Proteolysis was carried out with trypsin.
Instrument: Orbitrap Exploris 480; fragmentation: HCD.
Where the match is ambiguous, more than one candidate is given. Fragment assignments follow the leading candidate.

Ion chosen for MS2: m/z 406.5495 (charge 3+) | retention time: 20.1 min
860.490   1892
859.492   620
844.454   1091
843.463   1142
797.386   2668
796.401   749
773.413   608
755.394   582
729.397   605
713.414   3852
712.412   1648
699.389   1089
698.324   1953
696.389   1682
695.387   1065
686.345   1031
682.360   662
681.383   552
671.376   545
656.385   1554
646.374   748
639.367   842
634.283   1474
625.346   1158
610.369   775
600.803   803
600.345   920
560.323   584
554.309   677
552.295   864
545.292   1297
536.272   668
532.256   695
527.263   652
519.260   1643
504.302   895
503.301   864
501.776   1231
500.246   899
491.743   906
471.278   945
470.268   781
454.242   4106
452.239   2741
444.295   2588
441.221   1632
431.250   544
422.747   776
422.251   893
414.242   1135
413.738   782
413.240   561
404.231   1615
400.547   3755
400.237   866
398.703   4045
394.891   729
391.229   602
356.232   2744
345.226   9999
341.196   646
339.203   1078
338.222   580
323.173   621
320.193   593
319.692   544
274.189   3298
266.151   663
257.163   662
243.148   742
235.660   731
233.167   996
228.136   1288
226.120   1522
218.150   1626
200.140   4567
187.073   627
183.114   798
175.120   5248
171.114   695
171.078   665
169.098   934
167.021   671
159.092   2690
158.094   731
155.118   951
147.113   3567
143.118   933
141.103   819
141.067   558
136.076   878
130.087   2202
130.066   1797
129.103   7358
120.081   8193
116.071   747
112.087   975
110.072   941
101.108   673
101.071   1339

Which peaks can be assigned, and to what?
- y1, 147.11
- y2, 218.15
- y3, 404.23
- y4, 519.26
- y5, 634.28
- y7 2+, 452.24
- y8 2+, 501.78
- y9 2+, 545.29
- b4, 471.28
- b6, 699.39
- b9 2+, 536.27
- y1-H2O, 129.10
- y1-NH3, 130.09
- y2-H2O, 200.14
- b4-NH3, 454.24
- b6-H2O, 681.38
- b6-NH3, 682.36
- b7-H2O, 796.40
- b7-NH3, 797.39
- b7-H2O 2+, 398.70
- b8-H2O 2+, 491.74
- b9-H2O 2+, 527.26
- a1, 101.07
- precursor-H2O 3+, 400.55
- int. RIDD, 500.25
- immonium K, 101.11
- immonium R-NH3, 112.09
- immonium W, 159.09

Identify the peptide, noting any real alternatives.
QSVRIDDWAK - secure

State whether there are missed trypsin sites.
The enzyme failed to cut after R4, giving a count of 1.

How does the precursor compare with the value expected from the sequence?
m/z calculated: 406.5473. Resulting error: +5.4 ppm.

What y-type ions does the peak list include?
y1, y2, y3, y4, y5, y7, y8 and y9.

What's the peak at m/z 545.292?
The peak at m/z 545.292 is assigned to y9 2+, which represents the last 9 residues (SVRIDDWAK), charge 2+.